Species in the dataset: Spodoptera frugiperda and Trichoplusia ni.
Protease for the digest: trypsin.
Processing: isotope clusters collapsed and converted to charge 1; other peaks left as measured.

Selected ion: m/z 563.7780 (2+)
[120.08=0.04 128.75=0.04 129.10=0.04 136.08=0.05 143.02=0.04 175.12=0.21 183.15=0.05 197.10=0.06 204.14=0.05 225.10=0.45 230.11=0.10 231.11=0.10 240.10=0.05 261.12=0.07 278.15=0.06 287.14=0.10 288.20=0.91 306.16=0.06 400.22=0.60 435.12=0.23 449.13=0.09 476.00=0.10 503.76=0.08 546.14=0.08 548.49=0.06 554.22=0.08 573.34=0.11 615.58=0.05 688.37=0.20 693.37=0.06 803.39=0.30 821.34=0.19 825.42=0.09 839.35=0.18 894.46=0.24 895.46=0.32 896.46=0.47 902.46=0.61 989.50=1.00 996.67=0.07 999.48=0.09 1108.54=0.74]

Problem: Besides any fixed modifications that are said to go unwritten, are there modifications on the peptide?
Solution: No reportable modification.

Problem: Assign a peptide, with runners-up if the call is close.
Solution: HSVDDGLDLR [secure]

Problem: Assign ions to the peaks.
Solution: 175.12 (y1), 288.20 (y2), 573.34 (y5), 688.37 (y6), 803.39 (y7), 902.46 (y8), 989.50 (y9), 225.10 (b2), 554.22 (b5), 839.35 (b8), 821.34 (b8-H2O), 197.10 (a2)

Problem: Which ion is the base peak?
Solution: At m/z 989.50 the ion is y9, which denotes the last 9 residues (SVDDGLDLR), charge 1+.